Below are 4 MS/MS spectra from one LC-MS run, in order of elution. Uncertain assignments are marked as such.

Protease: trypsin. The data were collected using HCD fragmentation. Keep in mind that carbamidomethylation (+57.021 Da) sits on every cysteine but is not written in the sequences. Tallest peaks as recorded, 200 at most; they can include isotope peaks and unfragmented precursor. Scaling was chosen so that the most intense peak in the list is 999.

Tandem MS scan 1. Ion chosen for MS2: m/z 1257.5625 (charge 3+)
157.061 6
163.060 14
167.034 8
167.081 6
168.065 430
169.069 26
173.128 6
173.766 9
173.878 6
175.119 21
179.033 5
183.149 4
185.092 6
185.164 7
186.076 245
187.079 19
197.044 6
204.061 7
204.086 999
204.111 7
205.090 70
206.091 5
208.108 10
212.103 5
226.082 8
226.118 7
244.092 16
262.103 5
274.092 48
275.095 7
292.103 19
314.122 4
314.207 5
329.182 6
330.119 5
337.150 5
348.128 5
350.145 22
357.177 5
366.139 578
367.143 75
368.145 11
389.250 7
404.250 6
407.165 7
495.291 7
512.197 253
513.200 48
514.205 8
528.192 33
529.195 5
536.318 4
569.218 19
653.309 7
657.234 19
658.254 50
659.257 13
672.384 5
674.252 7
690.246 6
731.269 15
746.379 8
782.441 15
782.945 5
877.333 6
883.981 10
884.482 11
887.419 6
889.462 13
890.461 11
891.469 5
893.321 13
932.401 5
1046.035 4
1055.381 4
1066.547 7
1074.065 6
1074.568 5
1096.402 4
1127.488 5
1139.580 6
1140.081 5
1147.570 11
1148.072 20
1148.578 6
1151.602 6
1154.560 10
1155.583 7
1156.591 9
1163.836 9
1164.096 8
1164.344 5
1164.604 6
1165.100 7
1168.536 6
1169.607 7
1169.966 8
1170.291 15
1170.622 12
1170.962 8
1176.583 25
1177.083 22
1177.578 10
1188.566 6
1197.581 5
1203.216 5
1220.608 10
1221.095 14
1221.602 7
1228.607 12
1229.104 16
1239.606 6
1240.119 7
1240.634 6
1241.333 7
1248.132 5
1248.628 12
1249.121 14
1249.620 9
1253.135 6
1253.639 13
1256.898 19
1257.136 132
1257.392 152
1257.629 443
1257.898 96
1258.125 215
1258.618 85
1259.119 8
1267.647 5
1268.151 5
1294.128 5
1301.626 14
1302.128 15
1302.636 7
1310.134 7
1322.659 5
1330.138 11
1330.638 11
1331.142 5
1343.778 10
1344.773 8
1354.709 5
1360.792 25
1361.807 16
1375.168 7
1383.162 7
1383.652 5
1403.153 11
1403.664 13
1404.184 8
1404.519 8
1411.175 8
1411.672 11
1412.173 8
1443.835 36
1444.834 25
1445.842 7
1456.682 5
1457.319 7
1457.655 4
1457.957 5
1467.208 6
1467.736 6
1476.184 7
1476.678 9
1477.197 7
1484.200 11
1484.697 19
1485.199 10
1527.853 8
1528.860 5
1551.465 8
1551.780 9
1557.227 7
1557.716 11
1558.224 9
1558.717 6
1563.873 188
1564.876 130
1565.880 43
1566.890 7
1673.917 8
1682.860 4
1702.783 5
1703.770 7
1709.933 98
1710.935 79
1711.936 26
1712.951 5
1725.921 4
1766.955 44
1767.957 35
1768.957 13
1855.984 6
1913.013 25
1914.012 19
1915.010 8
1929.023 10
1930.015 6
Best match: no confident match

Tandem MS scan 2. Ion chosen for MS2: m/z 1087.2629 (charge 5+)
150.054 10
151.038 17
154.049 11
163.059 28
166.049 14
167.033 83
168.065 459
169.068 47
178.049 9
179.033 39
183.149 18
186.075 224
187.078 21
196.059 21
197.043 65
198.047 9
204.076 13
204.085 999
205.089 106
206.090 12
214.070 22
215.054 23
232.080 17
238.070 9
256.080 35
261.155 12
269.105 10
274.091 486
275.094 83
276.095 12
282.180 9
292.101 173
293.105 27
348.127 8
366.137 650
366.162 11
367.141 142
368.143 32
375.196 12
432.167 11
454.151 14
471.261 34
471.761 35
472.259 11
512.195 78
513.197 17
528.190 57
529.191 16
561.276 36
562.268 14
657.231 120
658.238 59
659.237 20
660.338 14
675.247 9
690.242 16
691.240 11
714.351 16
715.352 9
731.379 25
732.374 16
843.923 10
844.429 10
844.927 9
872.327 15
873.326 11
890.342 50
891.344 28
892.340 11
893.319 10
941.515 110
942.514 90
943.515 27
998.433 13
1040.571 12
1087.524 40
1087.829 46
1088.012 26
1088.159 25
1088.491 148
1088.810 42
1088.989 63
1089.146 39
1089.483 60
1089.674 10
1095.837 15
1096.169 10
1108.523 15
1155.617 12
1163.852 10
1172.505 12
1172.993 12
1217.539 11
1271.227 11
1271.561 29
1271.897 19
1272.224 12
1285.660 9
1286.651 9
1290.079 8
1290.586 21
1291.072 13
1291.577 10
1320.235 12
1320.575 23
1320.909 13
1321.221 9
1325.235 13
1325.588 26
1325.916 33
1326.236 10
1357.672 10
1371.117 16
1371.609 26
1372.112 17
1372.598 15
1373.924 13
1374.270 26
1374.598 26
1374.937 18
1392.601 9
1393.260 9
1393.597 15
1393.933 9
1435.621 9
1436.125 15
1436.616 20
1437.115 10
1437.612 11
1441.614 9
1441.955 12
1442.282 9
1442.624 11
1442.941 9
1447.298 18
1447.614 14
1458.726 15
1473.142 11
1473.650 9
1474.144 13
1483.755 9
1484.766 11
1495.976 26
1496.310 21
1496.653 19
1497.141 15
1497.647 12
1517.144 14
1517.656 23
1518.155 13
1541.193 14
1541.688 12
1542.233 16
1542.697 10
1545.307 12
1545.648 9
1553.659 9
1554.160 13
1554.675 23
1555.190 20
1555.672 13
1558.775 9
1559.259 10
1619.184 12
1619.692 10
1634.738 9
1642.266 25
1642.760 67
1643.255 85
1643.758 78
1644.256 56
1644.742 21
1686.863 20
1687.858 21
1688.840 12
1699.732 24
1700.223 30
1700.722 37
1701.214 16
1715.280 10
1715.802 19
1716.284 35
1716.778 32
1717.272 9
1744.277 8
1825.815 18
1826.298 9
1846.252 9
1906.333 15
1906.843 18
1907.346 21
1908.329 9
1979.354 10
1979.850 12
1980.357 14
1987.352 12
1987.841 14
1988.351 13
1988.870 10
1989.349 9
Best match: MHYDQSQPPYYN[Glycan:HexNAc4Hex5Fuc1NeuAc2]VTAMNVPIAVWNGGK picked at isotope +1 (prob. 0.90)
Modifications: an N-glycan of composition HexNAc4Hex5Fuc1NeuAc2 on N12
Peak annotations:
168.065  HexNAc-2H2O oxonium
169.068  HexNAc-2H2O oxonium isotope
186.075  HexNAc-H2O oxonium
187.078  HexNAc-H2O oxonium isotope
204.085  HexNAc oxonium
205.089  HexNAc oxonium isotope
206.090  HexNAc oxonium 2nd isotope
261.155  y_3
269.105  b_2
274.091  NeuAc-H2O oxonium
275.094  NeuAc-H2O oxonium isotope
276.095  NeuAc-H2O oxonium 2nd isotope
282.180  internal-PIA
292.101  NeuAc oxonium
293.105  NeuAc oxonium isotope
366.137  HexHexNAc oxonium
367.141  HexHexNAc oxonium isotope
368.143  HexHexNAc oxonium 2nd isotope
375.196  y_4
432.167  b_3
471.261  y_9^2
471.761  y_9^2 isotope
472.259  y_9^2 2nd isotope
512.195  HexHexNAcFuc oxonium
513.197  HexHexNAcFuc oxonium isotope
528.190  Hex2HexNAc oxonium
529.191  Hex2HexNAc oxonium isotope
561.276  y_5
657.231  HexHexNAcNeuAc oxonium
658.238  HexHexNAcNeuAc oxonium isotope
659.237  HexHexNAcNeuAc oxonium 2nd isotope
660.338  y_6
714.351  y_7-17
715.352  y_7-17 isotope
731.379  y_7
872.327  b_7-18
873.326  b_7-18 isotope
890.342  b_7
891.344  b_7 isotope
892.340  b_7 2nd isotope
941.515  y_9
942.514  y_9 isotope
943.515  y_9 2nd isotope
1642.266  Y1^2
1642.760  Y1^2 isotope
1643.255  Y1^2 2nd isotope
1643.758  Y1^2 3rd isotope
1715.280  Y1+Fuc^2

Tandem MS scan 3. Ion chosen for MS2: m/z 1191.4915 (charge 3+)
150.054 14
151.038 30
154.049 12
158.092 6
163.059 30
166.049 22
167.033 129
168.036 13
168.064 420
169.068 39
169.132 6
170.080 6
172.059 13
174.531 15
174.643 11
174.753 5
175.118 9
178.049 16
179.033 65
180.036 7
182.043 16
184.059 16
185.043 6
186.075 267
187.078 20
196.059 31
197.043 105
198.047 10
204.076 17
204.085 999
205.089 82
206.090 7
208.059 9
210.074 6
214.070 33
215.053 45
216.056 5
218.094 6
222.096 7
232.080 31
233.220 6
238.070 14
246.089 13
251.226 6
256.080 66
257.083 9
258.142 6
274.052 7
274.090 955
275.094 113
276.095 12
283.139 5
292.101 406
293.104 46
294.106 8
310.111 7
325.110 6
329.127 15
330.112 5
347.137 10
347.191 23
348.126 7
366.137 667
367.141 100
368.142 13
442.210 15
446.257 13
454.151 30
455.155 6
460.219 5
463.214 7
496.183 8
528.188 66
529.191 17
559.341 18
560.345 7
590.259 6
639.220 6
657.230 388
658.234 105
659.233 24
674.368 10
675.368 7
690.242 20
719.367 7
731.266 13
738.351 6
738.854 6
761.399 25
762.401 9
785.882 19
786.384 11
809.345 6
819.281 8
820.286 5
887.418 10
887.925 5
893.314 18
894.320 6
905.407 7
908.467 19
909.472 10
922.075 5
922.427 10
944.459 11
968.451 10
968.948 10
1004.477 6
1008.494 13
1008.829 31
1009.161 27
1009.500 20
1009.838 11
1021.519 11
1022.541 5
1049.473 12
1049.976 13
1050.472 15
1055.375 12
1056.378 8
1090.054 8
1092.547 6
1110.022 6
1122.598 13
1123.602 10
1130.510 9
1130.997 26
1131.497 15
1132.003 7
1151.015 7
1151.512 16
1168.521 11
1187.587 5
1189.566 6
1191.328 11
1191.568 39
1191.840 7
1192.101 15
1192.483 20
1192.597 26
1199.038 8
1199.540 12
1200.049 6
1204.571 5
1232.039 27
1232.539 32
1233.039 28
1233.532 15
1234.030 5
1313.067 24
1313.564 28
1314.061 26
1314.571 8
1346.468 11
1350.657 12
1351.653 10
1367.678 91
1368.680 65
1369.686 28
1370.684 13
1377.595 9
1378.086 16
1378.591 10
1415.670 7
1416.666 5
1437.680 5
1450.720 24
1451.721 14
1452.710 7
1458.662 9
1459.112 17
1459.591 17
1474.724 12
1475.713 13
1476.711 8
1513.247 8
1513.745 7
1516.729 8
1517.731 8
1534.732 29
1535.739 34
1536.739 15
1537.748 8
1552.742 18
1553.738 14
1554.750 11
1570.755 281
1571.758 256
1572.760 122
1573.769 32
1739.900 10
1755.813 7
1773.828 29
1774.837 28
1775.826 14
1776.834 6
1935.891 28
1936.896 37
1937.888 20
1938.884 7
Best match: N[Glycan:HexNAc4Hex5NeuAc2]MTLFSDLVAEK (prob. 0.90)
Modifications: an N-glycan of composition HexNAc4Hex5NeuAc2 on N1
Peak annotations:
168.064  HexNAc-2H2O oxonium
169.068  HexNAc-2H2O oxonium isotope
186.075  HexNAc-H2O oxonium
187.078  HexNAc-H2O oxonium isotope
204.085  HexNAc oxonium
205.089  HexNAc oxonium isotope
206.090  HexNAc oxonium 2nd isotope
246.089  b_2
258.142  y_2-18
274.090  NeuAc-H2O oxonium
275.094  NeuAc-H2O oxonium isotope
276.095  NeuAc-H2O oxonium 2nd isotope
292.101  NeuAc oxonium
293.104  NeuAc oxonium isotope
294.106  NeuAc oxonium 2nd isotope
329.127  b_3-18
347.191  y_3
366.137  HexHexNAc oxonium
367.141  HexHexNAc oxonium isotope
368.142  HexHexNAc oxonium 2nd isotope
442.210  b_4-18
446.257  y_4
463.214  internal-LFSD
528.188  Hex2HexNAc oxonium
529.191  Hex2HexNAc oxonium isotope
559.341  y_5
560.345  y_5 isotope
657.230  HexHexNAcNeuAc oxonium
658.234  HexHexNAcNeuAc oxonium isotope
659.233  HexHexNAcNeuAc oxonium 2nd isotope
674.368  y_6
675.368  y_6 isotope
761.399  y_7
762.401  y_7 isotope
785.882  Y1^2
786.384  Y1^2 isotope
887.418  Y2^2
887.925  Y2^2 isotope
908.467  y_8
909.472  y_8 isotope
1049.473  Y4^2
1049.976  Y4^2 isotope
1050.472  Y4^2 2nd isotope
1122.598  y_10
1123.602  y_10 isotope
1367.678  Y0
1368.680  Y0 isotope
1369.686  Y0 2nd isotope
1370.684  Y0 3rd isotope
1570.755  Y1
1571.758  Y1 isotope
1572.760  Y1 2nd isotope
1573.769  Y1 3rd isotope
1773.828  Y2
1774.837  Y2 isotope
1775.826  Y2 2nd isotope
1776.834  Y2 3rd isotope
1935.891  Y3
1936.896  Y3 isotope
1937.888  Y3 2nd isotope
1938.884  Y3 3rd isotope

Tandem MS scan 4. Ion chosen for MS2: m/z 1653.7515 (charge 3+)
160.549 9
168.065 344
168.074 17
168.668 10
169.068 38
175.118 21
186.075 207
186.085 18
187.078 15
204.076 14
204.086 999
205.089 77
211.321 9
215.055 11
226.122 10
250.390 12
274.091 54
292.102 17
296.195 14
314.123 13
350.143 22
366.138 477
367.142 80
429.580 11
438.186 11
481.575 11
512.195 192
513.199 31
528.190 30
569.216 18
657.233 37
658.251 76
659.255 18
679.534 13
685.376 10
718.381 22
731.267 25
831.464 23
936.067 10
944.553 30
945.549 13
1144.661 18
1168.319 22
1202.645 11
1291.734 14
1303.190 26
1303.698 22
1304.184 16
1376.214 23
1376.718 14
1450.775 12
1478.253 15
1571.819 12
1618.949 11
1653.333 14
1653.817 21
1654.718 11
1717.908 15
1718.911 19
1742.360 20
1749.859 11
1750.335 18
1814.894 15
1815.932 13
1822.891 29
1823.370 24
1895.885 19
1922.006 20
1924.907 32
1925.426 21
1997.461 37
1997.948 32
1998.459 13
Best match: LSLLEEPGNGTFTVILNQLTSR plus an N-glycan near 2555 Da; its composition is open, taking the precursor as the M+2 isotope peak (prob. 0.90)
Peak annotations:
168.065  HexNAc-2H2O oxonium
169.068  HexNAc-2H2O oxonium isotope
175.118  y_1
186.075  HexNAc-H2O oxonium
187.078  HexNAc-H2O oxonium isotope
204.086  HexNAc oxonium
205.089  HexNAc oxonium isotope
274.091  NeuAc-H2O oxonium
292.102  NeuAc oxonium
296.195  b_3-18
366.138  HexHexNAc oxonium
367.142  HexHexNAc oxonium isotope
512.195  HexHexNAcFuc oxonium
513.199  HexHexNAcFuc oxonium isotope
528.190  Hex2HexNAc oxonium
657.233  HexHexNAcNeuAc oxonium
718.381  y_6
831.464  y_7
944.553  y_8
945.549  y_8 isotope
1144.661  y_10
1291.734  y_11
1303.190  Y1^2
1303.698  Y1^2 isotope
1376.214  Y1+Fuc^2
1376.718  Y1+Fuc^2 isotope
1571.819  b_15
1717.908  y_16
1718.911  y_16 isotope